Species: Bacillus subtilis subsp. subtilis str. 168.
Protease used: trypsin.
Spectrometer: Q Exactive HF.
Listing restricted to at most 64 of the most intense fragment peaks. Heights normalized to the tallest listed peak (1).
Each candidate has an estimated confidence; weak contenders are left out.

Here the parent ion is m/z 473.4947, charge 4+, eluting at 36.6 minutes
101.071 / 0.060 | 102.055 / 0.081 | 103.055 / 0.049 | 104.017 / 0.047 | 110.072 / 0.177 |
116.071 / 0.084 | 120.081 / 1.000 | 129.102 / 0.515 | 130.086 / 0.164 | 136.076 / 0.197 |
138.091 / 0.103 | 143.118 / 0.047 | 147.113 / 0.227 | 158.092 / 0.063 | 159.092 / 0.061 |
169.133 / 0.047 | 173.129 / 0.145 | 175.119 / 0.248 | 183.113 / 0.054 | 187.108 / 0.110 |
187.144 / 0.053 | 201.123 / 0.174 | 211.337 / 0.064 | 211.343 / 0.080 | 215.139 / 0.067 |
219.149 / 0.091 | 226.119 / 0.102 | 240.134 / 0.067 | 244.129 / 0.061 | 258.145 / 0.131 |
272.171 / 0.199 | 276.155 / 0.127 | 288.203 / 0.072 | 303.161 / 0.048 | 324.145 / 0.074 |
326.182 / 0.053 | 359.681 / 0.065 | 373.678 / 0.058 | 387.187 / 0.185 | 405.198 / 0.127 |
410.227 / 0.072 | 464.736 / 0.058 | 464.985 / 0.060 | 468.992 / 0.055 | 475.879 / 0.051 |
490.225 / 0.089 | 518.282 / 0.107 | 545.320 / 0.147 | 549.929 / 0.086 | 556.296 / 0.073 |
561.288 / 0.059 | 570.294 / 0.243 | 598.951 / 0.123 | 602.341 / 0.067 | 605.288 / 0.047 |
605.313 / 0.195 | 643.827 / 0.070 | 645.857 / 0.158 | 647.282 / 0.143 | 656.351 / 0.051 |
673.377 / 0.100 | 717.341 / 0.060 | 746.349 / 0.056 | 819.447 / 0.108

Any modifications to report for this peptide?
No reportable modification.

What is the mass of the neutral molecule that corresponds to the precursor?
A neutral mass of 1889.950 Da follows from (m/z − 1.00728) × 4.

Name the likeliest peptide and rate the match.
DKNDQSVRPVFSIEEK
Reliability: 0.99

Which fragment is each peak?
101.07 immonium Q, 102.06 immonium E, 120.08 immonium F, 129.10 y1-H2O, 130.09 y1-NH3, 147.11 y1, 173.13 int. SI-CO, 183.11 int. SI-H2O, 187.11 int. SV, 201.12 int. SI, 226.12 b2-H2O, 244.13 b2, 258.15 y2-H2O, 276.16 y2, 303.16 y5++, 387.19 y3-H2O, 405.20 y3, 468.99 precursor-H2O++++, 518.28 y4, 561.29 b10-H2O++, 570.29 b10++, 602.34 y10++, 605.31 y5, 643.83 b11++, 645.86 y11++

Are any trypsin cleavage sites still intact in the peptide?
Missed after K2; count 1.

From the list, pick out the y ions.
y1, y2, y3, y4, y5, y10 and y11.